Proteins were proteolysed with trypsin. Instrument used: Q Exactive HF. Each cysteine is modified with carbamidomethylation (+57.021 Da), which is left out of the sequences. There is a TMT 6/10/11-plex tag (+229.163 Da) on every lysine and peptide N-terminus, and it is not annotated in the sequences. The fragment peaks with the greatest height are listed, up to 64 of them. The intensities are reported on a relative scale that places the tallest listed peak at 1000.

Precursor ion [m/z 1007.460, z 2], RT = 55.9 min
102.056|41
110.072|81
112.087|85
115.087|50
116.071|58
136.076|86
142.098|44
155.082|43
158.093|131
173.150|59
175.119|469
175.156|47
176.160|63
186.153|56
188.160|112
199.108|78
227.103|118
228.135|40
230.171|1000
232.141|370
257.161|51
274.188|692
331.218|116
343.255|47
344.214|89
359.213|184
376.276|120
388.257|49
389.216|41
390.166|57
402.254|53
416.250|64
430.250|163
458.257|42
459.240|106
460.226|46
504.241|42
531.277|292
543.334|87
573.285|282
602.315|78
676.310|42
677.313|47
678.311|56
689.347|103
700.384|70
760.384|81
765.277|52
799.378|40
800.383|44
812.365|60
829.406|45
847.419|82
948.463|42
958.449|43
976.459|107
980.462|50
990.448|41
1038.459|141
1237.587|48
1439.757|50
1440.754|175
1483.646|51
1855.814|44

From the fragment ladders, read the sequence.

The precursor m/z of 1007.460 at charge 2+ translates to a neutral mass of 2012.905 Da.

The y ions, taken from the C-terminus, build up from water plus a proton (19.018):
y1 175.119: +156.101 = R
y2 274.188: +99.069 = V
y3 389.216: +115.028 = D
y ion 812.365: +423.149 = residues left unassigned
y ion 1038.459: +226.094 = a gap that could be E + P
y ion 1483.646: +445.187 = residues left unassigned
MH+ - last y ion: 530.27 = a gap that could be D + W, after taking off the terminal +229.16

Reading from the N-terminal end, the b series starts at a proton (1.007):
b1 416.250: +415.243 = W with the terminal +229.16
b2 531.277: +115.027 = D
b3 602.315: +71.038 = A
b4 689.347: +87.032 = S
b5 760.384: +71.037 = A
b6 847.419: +87.035 = S
b7 976.459: +129.040 = E

Putting the steps together: WDASASE[226.094][423.149]DVR. This is not a full sequence.

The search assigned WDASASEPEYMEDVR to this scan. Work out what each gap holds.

PE weighs 226.095, for the gap of 226.094.
YME weighs 423.146, for the gap of 423.149.
Total: 2012.899 Da calculated, 2012.905 Da from the precursor.

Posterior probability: 0.99
Identified fragments: 102.056 is imm E; 112.087 is imm R-NH3; 136.076 is imm Y; 158.093 is y1-NH3; 175.119 is y1; 230.171 is intact tag; 257.161 is y2-NH3; 274.188 is y2; 388.257 is a1; 389.216 is y3; 390.166 is internal-PEY; 416.250 is b1; 531.277 is b2; 602.315 is b3; 689.347 is b4; 760.384 is b5; 765.277 is internal-PEYMED; 812.365 is y6; 829.406 is b6-H2O; 847.419 is b6; 948.463 is a7; 958.449 is b7-H2O; 976.459 is b7; 1038.459 is y8; 1483.646 is y13